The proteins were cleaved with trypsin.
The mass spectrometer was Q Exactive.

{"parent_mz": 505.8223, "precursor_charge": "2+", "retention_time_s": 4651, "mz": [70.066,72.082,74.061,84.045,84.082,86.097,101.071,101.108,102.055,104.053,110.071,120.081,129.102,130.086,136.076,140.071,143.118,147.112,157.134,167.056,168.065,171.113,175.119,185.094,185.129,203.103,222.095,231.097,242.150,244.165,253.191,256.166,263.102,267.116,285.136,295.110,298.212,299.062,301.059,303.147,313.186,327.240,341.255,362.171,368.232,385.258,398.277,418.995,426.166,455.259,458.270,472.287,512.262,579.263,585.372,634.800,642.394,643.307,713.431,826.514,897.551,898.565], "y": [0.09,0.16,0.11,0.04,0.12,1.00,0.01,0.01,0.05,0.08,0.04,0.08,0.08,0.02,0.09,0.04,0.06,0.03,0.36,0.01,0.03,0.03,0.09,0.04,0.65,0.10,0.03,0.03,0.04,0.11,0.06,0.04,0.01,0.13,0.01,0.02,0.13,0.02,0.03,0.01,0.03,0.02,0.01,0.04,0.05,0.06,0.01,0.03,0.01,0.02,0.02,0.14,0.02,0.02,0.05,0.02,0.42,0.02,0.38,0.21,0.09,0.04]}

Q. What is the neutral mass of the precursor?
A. The expression (m/z − 1.00728) × 2 evaluates to 1009.630 Da.

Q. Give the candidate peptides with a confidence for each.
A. IALAGLSPLR
Assignment confidence: 99%

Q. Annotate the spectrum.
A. [(86.097, "L/I immonium"), (185.129, "b2"), (642.394, "y6"), (713.431, "y7"), (157.134, "a2"), (826.514, "y8"), (472.287, "y4"), (298.212, "b3"), (70.066, "P immonium"), (175.119, "y1"), (897.551, "y9"), (143.118, "int(GL-28)"), (385.258, "y3"), (585.372, "y5"), (368.232, "y3-17"), (242.150, "int(LAG)"), (256.166, "int(ALA)"), (185.094, "int(SP)"), (313.186, "y6-17^2"), (171.113, "int(GL)"), (455.259, "y4-17")]

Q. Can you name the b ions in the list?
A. b2 and b3.

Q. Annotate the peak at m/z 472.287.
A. m/z 472.287: y4, the last 4 residues (SPLR), charge 1+.